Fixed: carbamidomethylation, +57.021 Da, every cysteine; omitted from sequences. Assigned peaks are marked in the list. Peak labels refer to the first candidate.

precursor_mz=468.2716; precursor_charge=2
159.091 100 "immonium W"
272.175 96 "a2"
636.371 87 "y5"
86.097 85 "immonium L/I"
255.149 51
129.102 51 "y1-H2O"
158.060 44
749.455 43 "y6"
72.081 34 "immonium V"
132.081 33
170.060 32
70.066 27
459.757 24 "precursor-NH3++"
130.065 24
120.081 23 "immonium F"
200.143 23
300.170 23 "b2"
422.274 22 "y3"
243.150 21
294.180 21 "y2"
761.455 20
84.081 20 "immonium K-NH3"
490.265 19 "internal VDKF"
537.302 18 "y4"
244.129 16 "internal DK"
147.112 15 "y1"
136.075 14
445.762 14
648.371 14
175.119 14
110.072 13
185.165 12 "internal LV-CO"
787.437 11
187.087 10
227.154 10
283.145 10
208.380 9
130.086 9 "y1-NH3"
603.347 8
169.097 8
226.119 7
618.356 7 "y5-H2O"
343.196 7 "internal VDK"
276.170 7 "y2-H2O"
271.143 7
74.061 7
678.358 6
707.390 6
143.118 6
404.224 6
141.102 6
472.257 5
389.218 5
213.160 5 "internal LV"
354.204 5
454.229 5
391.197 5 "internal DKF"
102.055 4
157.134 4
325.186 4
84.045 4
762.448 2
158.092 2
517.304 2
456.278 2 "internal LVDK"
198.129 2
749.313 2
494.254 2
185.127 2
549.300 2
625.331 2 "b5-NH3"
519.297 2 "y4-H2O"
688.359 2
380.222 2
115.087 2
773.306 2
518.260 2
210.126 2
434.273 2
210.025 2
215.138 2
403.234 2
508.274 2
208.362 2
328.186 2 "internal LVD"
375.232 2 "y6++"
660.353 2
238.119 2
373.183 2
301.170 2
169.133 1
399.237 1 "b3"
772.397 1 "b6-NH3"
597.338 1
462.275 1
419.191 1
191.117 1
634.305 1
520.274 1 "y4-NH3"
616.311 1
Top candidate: WLVDKFK (high, 99%)
PTMs: none | Molecular formula: C47H70N10O10 | Calculated mass: 934.5276 Da | Precursor mass error: +1.1 ppm | Share of listed intensity explained: 58% | Residues the ladder does not order: none

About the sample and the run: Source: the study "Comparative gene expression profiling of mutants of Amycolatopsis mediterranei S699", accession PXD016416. Derived from Amycolatopsis mediterranei S699. Experimental condition: material: cells. Digestion protease: trypsin. MS instrument: Q Exactive.